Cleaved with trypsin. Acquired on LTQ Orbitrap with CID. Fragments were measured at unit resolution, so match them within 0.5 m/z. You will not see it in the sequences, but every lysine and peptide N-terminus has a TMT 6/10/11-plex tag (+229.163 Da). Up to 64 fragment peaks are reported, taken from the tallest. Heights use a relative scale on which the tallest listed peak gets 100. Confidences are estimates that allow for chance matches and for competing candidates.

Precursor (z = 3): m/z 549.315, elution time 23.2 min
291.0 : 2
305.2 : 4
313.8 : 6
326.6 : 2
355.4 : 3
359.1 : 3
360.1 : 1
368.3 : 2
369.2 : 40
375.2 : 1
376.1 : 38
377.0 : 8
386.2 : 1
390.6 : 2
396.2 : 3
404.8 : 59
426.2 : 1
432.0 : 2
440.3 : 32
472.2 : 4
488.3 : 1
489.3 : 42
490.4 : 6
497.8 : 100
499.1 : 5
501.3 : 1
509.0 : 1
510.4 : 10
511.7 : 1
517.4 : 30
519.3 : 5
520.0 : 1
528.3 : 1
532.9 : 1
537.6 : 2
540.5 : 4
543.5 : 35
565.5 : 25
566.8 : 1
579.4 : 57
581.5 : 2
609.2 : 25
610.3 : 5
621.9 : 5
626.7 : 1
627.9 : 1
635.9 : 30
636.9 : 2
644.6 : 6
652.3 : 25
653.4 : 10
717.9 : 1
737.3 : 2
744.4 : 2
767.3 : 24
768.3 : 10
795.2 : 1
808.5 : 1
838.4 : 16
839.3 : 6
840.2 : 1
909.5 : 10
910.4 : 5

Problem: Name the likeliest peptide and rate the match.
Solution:
  EIHQAADYLK [99%]

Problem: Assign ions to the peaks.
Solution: 305.2 is b3^2+, 369.2 is b4^2+, 376.1 is y1, 377.0 is y1 13C, 404.8 is b5^2+, 440.3 is b6^2+, 489.3 is y2, 490.4 is y2 13C, 497.8 is b7^2+, 510.4 is y7-H2O^2+, 519.3 is y7^2+, 543.5 is parent-H2O^3+, 579.4 is b8^2+, 609.2 is b3, 610.3 is b3 13C, 635.9 is b9^2+, 652.3 is y3, 653.4 is y3 13C, 767.3 is y4, 768.3 is y4 13C, 838.4 is y5, 839.3 is y5 13C, 909.5 is y6, 910.4 is y6 13C

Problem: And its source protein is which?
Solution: Myoneurin (MYNN, Q9NPC7), residues 94 to 103.

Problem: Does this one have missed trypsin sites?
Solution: There are none.